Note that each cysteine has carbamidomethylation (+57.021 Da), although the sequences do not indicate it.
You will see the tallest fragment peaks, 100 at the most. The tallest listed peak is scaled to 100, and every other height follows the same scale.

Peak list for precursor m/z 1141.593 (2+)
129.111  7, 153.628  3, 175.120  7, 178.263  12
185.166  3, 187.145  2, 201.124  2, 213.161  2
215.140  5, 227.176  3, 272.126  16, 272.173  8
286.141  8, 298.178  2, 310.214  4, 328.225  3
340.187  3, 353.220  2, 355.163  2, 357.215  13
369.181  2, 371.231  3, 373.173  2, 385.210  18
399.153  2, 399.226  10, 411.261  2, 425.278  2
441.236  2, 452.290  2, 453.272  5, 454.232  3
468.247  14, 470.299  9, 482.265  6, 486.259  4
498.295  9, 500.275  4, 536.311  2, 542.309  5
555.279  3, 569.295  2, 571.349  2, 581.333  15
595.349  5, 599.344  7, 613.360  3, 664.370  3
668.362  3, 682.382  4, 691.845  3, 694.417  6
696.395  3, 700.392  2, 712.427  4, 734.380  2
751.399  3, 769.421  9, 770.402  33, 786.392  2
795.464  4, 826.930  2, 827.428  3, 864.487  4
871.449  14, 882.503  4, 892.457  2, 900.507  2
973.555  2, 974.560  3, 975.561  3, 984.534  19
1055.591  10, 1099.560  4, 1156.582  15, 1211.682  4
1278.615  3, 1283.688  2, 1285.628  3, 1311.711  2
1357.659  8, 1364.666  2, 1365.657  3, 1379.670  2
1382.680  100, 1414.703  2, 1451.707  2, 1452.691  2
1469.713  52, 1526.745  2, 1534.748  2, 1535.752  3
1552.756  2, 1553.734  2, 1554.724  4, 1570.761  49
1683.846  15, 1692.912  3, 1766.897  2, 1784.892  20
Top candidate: VGDLITLTSPEGDITPMGVNPR
Certainty: 99%
Chemical formula: C98H164N26O34S
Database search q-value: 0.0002
Measured neutral mass: 2281.171 Da
Residues the ladder does not order: V1-D3, P16-M17, G18-N20
What each peak is: 175.120 is y1; 187.145 is internal IT-28; 215.140 is internal IT; 227.176 is internal LI; 272.126 is b3; 272.173 is y2; 286.141 is internal GDL; 310.214 is internal LIT-18; 328.225 is internal LIT; 357.215 is a4; 385.210 is b4; 399.153 is internal PEGD; 399.226 is internal GDLI; 470.299 is a5; 498.295 is b5; 542.309 is y5; 571.349 is a6; 581.333 is b6-18; 599.344 is b6; 691.845 is y13^2+; 694.417 is b7-18; 712.427 is b7; 770.402 is y7; 795.464 is b8-18; 871.449 is y8; 882.503 is b9-18; 900.507 is b9; 984.534 is y9; 1099.560 is y10; 1156.582 is y11; 1285.628 is y12; 1364.666 is y13-18; 1365.657 is y13-17; 1382.680 is y13; 1451.707 is y14-18; 1452.691 is y14-17; 1469.713 is y14; 1552.756 is y15-18; 1553.734 is y15-17; 1554.724 is y15-17 13C; 1570.761 is y15; 1683.846 is y16; 1766.897 is y17-18; 1784.892 is y17

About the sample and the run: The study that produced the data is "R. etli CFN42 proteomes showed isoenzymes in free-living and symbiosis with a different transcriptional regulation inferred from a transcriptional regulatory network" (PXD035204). Taxonomy: Rhizobium etli CFN 42. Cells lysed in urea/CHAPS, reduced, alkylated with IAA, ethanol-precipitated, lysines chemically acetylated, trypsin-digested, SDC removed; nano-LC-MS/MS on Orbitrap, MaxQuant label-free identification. Sample conditions: strain: CFN42; material: bacteroids from root nodules; setting: symbiosis with Phaseolus vulgaris; time: 18 days post-inoculation. The proteins were cleaved with trypsin. Measured on LTQ (HCD).